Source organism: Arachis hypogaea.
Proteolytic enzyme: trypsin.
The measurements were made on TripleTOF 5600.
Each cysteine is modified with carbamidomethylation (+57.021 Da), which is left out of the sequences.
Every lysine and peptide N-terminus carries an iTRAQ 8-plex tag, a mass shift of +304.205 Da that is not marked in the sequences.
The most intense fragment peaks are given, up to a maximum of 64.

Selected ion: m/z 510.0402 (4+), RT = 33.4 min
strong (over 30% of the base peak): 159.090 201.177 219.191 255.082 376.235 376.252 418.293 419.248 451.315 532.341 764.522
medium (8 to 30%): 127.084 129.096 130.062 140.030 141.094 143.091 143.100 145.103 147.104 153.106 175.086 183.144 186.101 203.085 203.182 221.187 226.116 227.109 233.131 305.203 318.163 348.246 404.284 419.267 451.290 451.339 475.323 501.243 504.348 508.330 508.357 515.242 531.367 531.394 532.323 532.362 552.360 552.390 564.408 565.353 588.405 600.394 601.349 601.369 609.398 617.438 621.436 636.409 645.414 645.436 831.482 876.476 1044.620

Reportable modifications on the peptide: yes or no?
Nope.

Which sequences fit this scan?
NILWVNPDCGLK
Match probability: 99%

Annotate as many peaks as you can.
159.090	immonium W
419.248	b1
451.315	y1
504.348	a2
532.341	b2
564.408	y2
617.438	a3
621.436	y3
645.414	b3
1044.620	b6

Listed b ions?
b1, b2, b3 and b6.

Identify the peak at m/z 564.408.
m/z 564.408 represents y2, namely the last 2 residues (LK), charge 1+.

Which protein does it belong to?
5-methyltetrahydropteroyltriglutamate--homocysteine S-methyltransferase (Ahy_B06g084100, A0A444YR86), residues 763 to 774; it is shared, with other genes numbering 1.